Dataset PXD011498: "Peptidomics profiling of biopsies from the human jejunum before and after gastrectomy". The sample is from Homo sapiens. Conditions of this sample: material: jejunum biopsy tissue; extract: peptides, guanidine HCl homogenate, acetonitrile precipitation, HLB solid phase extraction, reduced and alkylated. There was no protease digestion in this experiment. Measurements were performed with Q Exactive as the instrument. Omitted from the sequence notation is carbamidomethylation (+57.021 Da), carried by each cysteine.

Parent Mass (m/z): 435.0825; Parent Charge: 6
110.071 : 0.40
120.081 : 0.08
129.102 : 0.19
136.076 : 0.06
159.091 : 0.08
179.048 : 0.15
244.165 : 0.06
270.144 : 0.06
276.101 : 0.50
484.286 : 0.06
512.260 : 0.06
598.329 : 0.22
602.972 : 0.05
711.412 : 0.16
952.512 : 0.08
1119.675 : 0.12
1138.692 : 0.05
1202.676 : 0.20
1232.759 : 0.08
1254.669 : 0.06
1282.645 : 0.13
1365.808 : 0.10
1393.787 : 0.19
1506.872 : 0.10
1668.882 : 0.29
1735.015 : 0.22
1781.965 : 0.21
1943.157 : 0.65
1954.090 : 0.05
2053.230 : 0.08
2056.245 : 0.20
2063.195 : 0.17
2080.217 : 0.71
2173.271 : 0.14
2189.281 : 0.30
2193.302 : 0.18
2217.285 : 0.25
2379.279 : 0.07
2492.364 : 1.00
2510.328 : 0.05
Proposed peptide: ILRVDNIIKAAPRKRVPDHHPC
ID confidence: high
Alternatives: none
Elemental formula: C114H193N39O29S
Precursor error: -1.3 ppm
Explained intensity: 43%
Cleavages seen: 9 of 21
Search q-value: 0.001
From protein: T-complex protein 1 subunit beta (CCT2, P78371)
Stretches of unproven order: R3-N6, K9-D18
Annotation:
110.071 : 0.40 <Imm-H>
120.081 : 0.08 <unassigned>
129.102 : 0.19 <unassigned>
136.076 : 0.06 <unassigned>
159.091 : 0.08 <unassigned>
179.048 : 0.15 <y(1)>
244.165 : 0.06 <unassigned>
270.144 : 0.06 <unassigned>
276.101 : 0.50 <y(2)>
484.286 : 0.06 <int(LRVD)>
512.260 : 0.06 <unassigned>
598.329 : 0.22 <unassigned>
602.972 : 0.05 <unassigned>
711.412 : 0.16 <b(6)>
952.512 : 0.08 <unassigned>
1119.675 : 0.12 <b(10)-NH3>
1138.692 : 0.05 <unassigned>
1202.676 : 0.20 <unassigned>
1232.759 : 0.08 <unassigned>
1254.669 : 0.06 <unassigned>
1282.645 : 0.13 <unassigned>
1365.808 : 0.10 <unassigned>
1393.787 : 0.19 <unassigned>
1506.872 : 0.10 <unassigned>
1668.882 : 0.29 <y(14)>
1735.015 : 0.22 <unassigned>
1781.965 : 0.21 <y(15)>
1943.157 : 0.65 <unassigned>
1954.090 : 0.05 <unassigned>
2053.230 : 0.08 <unassigned>
2056.245 : 0.20 <b(18)>
2063.195 : 0.17 <unassigned>
2080.217 : 0.71 <unassigned>
2173.271 : 0.14 <unassigned>
2189.281 : 0.30 <unassigned>
2193.302 : 0.18 <b(19)>
2217.285 : 0.25 <unassigned>
2379.279 : 0.07 <y(20)>
2492.364 : 1.00 <y(21)>
2510.328 : 0.05 <unassigned>